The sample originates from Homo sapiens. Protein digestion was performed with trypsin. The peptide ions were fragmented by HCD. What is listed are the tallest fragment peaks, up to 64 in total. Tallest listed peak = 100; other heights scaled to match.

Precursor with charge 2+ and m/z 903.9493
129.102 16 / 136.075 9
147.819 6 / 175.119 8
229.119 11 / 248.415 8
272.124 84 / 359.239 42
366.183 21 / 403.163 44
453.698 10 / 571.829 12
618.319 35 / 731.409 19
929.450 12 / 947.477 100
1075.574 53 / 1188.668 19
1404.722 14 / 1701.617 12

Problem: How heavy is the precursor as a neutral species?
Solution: 1805.884 Da; that is (m/z − 1.00728) times 2.

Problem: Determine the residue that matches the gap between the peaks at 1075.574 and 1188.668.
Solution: The distance between the peaks is 113.094, which fits the residue mass of leucine or isoleucine (L/I), 113.084.

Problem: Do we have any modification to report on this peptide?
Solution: Yes. The peptide carries the following: carbamylation on the N-terminus.

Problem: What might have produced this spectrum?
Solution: [+43.0058]-DLMTDLKSEISGDLAR
Confidence: 99%
Competing matches: none found

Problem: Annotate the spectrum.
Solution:
- y9, 947.477
- b2, 272.124
- y10, 1075.574
- b3, 403.163
- y3, 359.239
- y6, 618.319
- y11, 1188.668
- y7, 731.409
- y13, 1404.722
- b8-H2O, 929.450
- DL internal, 229.119
- y1, 175.119

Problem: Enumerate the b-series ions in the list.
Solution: b2 and b3.

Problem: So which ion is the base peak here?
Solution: m/z 947.477 is labelled y9, which refers to the last 9 residues (SEISGDLAR), charge 1+.